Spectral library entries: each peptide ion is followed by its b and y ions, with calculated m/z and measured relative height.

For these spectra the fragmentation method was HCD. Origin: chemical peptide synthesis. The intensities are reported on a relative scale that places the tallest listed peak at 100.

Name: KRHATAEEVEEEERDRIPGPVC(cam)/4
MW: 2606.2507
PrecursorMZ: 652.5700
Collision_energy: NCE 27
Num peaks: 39
179.048 69 y1
247.153 10 b4^2
278.117 2 y2
297.677 17 b5^2
333.196 21 b6^2
397.717 31 b7^2
422.262 4 b3
462.238 37 b8^2
493.299 4 b4
511.773 23 b9^2
529.244 8 y5
535.282 6 y9^2
576.294 10 b10^2
594.347 6 b5
599.803 25 y10^2
603.950 2 b15^3
640.815 6 b11^2
642.328 6 y6
655.984 6 b16^3
664.325 8 y11^2
665.384 6 b6
693.679 6 b17^3
705.336 12 b12^2
728.846 13 y12^2
729.339 12 y19^3
745.037 25 b19^3
775.026 4 y20^3
777.388 2 b20^3
793.367 54 y13^2
798.429 4 y7
810.410 100 b21^3
827.059 4 y21^3
842.902 54 y14^2
907.423 40 y15^2
923.469 6 b8
971.944 29 y16^2
1007.463 25 y17^2
1057.987 6 y18^2
1093.505 2 y19^2

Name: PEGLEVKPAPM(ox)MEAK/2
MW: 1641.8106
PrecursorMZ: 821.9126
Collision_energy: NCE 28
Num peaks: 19
147.113 12 y1
218.150 15 y2
227.103 16 b2
284.124 24 b3
397.208 29 b4
526.251 49 b5
625.319 60 b6
708.865 33 y13^2
713.341 11 b13^2
722.321 21 y6
748.860 16 b14^2
753.414 40 b7
773.386 13 y14^2
890.411 100 y8
921.504 9 b9
1018.506 36 y9
1117.574 20 y10
1246.617 15 y11
1425.675 13 b13

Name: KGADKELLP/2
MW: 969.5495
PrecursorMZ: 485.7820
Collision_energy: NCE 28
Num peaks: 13
116.071 100 y1
229.155 12 y2
257.161 1 b3
357.705 5 y6^2
371.708 13 b7^2
372.188 5 b4
428.250 55 b8^2
500.283 4 b5
629.325 5 b6
714.403 1 y6
742.409 17 b7
842.462 2 y8
855.493 77 b8

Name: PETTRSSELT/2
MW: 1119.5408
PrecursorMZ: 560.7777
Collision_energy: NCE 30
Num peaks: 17
120.066 37 y1
227.103 44 b2
233.150 19 y2
328.150 7 b3
336.669 1 b6^2
380.185 5 b7^2
444.707 100 b8^2
501.249 62 b9^2
585.299 5 b5
672.331 2 b6
692.357 3 y6
759.363 5 b7
793.405 11 y7
888.406 91 b8
894.453 68 y8
1001.490 31 b9
1023.495 36 y9

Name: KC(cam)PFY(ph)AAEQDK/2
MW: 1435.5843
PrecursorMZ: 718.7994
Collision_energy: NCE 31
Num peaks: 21
147.113 6 y1
262.140 9 y2
289.133 40 b2
390.198 6 y3
519.241 6 y4
526.210 3 y8^2
574.737 36 y9^2
590.278 9 y5
645.747 5 b10^2
654.752 22 y10^2
661.315 12 y6
776.284 3 b5
847.321 2 b6
904.345 11 y7
918.358 3 b7
1047.401 5 b8
1051.413 8 y8
1148.466 100 y9
1175.459 2 b9
1290.486 4 b10
1308.497 9 y10

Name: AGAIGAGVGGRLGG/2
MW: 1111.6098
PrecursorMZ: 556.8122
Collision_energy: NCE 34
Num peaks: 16
129.066 8 b2
200.103 39 b3
246.145 1 y3
313.187 5 b4
370.208 4 b5
402.246 1 y4
441.246 2 b6
457.264 2 y11^2
459.267 6 y5
498.267 2 b7
516.289 41 y6
615.357 11 y7
672.379 50 y8
743.416 23 y9
800.437 100 y10
913.521 6 y11

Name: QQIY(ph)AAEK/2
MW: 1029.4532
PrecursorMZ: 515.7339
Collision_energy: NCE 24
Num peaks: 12
147.113 18 y1
257.124 10 b2
276.155 12 y2
347.193 20 y3
370.208 2 b3
387.675 56 y6^2
418.230 43 y4
451.705 2 y7^2
661.259 100 y5
774.343 83 y6
884.355 3 b7
902.402 2 y7

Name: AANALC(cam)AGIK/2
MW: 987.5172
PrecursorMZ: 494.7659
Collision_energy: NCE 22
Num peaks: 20
143.081 43 b2
147.113 15 y1
257.124 36 b3
260.197 3 y2
317.218 8 y3
328.162 40 b4
366.707 3 y7^2
388.255 10 y4
423.729 80 y8^2
441.246 12 b5
459.247 16 y9^2
548.286 65 y5
601.276 2 b6
661.370 100 y6
672.313 2 b7
729.335 3 b8
732.407 52 y7
842.419 6 b9
846.450 70 y8
917.487 3 y9

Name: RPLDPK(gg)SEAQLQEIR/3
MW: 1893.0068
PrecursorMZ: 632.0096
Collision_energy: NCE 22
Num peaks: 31
175.119 15 y1
254.161 4 b2
273.156 3 y4^2
288.203 28 y2
367.245 9 b3
393.727 7 y6^2
411.235 24 b6^2
417.246 22 y3
429.246 7 y7^2
454.751 14 b7^2
482.272 100 b4
519.272 40 b8^2
537.283 9 y9^2
545.304 50 y4
554.791 46 b9^2
618.820 57 b10^2
658.388 61 y5
675.362 43 b11^2
706.878 97 y11^2
739.392 15 b12^2
786.447 51 y6
803.913 37 b13^2
821.463 14 b6
857.484 46 y7
860.455 12 b14^2
869.460 7 y14^2
908.495 4 b7
986.527 19 y8
1037.537 7 b8
1073.559 34 y9
1108.575 6 b9